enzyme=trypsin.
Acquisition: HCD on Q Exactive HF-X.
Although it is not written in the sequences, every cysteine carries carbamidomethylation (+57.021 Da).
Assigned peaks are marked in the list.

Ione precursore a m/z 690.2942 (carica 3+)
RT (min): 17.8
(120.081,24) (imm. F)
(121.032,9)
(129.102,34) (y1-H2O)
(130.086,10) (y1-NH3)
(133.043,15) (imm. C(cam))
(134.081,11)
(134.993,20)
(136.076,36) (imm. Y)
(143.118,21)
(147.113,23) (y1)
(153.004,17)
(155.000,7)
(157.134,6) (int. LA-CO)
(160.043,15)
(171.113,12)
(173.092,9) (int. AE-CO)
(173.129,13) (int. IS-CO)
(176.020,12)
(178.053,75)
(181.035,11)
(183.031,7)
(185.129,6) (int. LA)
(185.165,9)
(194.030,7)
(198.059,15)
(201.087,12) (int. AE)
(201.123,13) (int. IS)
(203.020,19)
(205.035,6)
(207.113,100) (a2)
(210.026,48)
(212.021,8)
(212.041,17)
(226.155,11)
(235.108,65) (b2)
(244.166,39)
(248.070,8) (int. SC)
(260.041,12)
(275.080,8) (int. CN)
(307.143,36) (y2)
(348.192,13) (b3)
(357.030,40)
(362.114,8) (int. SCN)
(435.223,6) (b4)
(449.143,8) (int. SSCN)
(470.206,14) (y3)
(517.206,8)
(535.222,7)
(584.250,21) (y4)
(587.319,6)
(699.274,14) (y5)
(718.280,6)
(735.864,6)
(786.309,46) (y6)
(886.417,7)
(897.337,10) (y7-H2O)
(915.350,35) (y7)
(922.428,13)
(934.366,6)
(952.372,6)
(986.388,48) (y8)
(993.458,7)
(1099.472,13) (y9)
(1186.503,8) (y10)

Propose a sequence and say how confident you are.
SFISSCNSSLAESDNYCK
Conf.: 0.99
Also possible: nothing close